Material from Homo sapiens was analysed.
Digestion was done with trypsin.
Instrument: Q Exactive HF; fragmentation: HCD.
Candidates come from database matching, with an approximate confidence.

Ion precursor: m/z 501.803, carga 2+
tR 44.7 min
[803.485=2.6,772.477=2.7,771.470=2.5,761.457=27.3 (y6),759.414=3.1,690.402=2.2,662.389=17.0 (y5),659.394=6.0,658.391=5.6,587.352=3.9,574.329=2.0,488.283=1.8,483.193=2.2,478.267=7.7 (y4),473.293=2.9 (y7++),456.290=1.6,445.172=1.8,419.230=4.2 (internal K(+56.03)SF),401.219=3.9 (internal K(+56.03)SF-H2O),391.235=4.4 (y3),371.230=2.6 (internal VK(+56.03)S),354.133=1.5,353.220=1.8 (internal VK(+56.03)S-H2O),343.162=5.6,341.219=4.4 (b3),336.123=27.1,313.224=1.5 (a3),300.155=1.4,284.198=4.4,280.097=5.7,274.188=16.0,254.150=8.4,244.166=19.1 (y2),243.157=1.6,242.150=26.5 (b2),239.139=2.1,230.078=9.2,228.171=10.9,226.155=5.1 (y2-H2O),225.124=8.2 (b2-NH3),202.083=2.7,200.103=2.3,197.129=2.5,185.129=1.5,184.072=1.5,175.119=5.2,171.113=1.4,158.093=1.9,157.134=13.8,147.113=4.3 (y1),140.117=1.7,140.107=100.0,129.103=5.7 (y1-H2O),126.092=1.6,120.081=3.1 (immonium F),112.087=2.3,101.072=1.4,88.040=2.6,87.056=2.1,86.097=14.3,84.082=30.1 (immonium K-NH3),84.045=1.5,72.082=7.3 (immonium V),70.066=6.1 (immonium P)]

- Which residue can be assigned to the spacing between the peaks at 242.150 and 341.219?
  The separation is 99.069, consistent with valine (V) at residue mass 99.068.

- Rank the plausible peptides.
  #1 GK(+56.03)VK(+56.03)SFPK (90%)

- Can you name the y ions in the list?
  y1, y2, y3, y4, y5, y6 and y7.

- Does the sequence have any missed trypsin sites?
  No, none.